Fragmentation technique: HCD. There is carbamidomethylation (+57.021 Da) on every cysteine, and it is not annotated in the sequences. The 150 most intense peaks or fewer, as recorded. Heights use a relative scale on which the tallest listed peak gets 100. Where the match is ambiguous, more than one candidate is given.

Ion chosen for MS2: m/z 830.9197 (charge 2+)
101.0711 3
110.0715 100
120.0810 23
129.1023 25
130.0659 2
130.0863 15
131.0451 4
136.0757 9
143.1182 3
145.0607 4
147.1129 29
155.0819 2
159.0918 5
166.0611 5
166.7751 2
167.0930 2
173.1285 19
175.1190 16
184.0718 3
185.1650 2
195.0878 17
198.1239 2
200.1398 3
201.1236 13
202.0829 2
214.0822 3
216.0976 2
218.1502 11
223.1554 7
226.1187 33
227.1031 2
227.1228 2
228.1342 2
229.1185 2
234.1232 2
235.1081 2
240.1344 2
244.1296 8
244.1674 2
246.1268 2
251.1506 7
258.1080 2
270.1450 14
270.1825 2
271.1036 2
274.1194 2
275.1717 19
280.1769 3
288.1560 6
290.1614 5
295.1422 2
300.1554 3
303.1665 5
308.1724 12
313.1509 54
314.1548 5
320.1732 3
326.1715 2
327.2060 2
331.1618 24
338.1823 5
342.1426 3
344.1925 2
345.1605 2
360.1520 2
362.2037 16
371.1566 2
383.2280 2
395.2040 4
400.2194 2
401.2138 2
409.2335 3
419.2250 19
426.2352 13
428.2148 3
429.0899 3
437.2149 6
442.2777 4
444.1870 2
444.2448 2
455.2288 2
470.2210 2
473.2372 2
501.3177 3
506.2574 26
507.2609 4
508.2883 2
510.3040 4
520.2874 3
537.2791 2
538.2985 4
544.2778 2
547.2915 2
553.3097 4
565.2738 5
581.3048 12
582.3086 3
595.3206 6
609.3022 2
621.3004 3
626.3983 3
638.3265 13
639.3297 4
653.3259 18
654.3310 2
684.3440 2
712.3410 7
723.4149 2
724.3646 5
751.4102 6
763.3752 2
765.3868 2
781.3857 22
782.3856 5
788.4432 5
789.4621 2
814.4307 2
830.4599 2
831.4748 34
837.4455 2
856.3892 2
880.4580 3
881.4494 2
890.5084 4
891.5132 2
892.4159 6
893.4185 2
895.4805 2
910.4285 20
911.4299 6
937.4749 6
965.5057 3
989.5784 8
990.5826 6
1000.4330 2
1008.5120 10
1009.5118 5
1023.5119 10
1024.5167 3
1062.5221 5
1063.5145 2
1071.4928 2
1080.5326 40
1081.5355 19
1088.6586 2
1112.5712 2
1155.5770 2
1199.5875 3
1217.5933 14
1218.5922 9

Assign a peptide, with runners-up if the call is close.
[+43.0058]-SLSLHGIEGAFSGSGAK
Confidence: 0.99

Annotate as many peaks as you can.
147.1129: y_1, 218.1502: y_2, 275.1717: y_3, 362.2037: y_4, 419.2250: y_5, 506.2574: y_6, 653.3259: y_7, 724.3646: y_8, 781.3857: y_9, 910.4285: y_10, 1023.5119: y_11, 1080.5326: y_12, 1217.5933: y_13, 609.3022: y_13^2+, 131.0451: b_1, 244.1296: b_2, 331.1618: b_3, 444.2448: b_4, 581.3048: b_5, 638.3265: b_6, 751.4102: b_7, 880.4580: b_8, 937.4749: b_9, 1008.5120: b_10, 1155.5770: b_11, 129.1023: y_1-H2O, 130.0863: y_1-NH3, 200.1398: y_2-H2O, 201.1236: y_2-NH3, 344.1925: y_4-H2O, 401.2138: y_5-H2O, 763.3752: y_9-H2O, 892.4159: y_10-H2O, 1062.5221: y_12-H2O, 1199.5875: y_13-H2O, 226.1187: b_2-H2O, 313.1509: b_3-H2O, 426.2352: b_4-H2O, 303.1665: a_3, 553.3097: a_5, 723.4149: a_7, 145.0607: int SG, 167.0930: int HG-CO, 184.0718: int GSG-H2O, 195.0878: int HG, 202.0829: int GSG, 216.0976: int SGA, 223.1554: int LH-CO, 235.1081: int FS, 251.1506: int LH, 258.1080: int EGA, 300.1554: int GIE, 308.1724: int LHG, 320.1732: int SLH-H2O, 338.1823: int SLH, 395.2040: int SLHG, 437.2149: int HGIE, 110.0715: imm H, 120.0810: imm F, 227.1228: b_2-H2O isotope, 314.1548: b_3-H2O isotope, 507.2609: y_6 isotope, 582.3086: b_5 isotope, 639.3297: b_6 isotope, 654.3310: y_7 isotope, 782.3856: y_9 isotope, 893.4185: y_10-H2O isotope, 911.4299: y_10 isotope, 1009.5118: b_10 isotope, 1024.5167: y_11 isotope, 1081.5355: y_12 isotope, 1218.5922: y_13 isotope

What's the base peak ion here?
m/z 110.0715 is identified as imm H, representing the immonium ion of histidine.

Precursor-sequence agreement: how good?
+1.9 ppm, based on a calculated m/z of 830.9181.